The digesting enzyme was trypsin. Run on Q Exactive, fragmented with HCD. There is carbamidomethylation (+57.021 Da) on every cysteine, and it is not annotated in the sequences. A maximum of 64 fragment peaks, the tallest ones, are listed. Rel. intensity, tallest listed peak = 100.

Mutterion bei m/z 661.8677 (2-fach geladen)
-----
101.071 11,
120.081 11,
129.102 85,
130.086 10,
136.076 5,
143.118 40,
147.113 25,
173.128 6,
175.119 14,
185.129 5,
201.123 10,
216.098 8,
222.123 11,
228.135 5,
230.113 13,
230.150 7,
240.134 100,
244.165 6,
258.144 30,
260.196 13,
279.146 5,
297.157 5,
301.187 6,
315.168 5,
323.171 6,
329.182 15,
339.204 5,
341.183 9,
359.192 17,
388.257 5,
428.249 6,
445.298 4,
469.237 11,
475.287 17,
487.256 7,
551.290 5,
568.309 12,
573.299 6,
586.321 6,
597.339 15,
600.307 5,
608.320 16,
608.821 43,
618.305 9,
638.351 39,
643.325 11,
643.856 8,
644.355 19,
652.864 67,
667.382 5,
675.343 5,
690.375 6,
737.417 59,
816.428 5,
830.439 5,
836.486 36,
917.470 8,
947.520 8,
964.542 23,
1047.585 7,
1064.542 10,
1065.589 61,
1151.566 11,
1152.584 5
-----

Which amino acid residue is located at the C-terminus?
K, lysine.

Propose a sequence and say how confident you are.
* EKTQVVYSQIK, probability 0.99

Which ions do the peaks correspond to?
101.071 Q immonium | 129.102 y1-H2O | 130.086 y1-NH3 | 136.076 Y immonium | 147.113 y1 | 216.098 internal SQ | 228.135 internal QV | 230.113 internal TQ | 230.150 a2 | 240.134 b2-H2O | 258.144 b2 | 260.196 y2 | 329.182 internal TQV | 341.183 b3-H2O | 359.192 b3 | 388.257 y3 | 428.249 internal TQVV | 469.237 b4-H2O | 475.287 y4 | 568.309 b5-H2O | 586.321 b5 | 638.351 y5 | 652.864 prec-H2O++ | 667.382 b6-H2O | 737.417 y6 | 830.439 b7-H2O | 836.486 y7 | 917.470 b8-H2O | 947.520 y8-NH3 | 964.542 y8 | 1047.585 y9-H2O | 1065.589 y9

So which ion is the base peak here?
Assignment for m/z 240.134: b2-H2O, i.e. the first 2 residues (EK), charge 1+ after loss of water.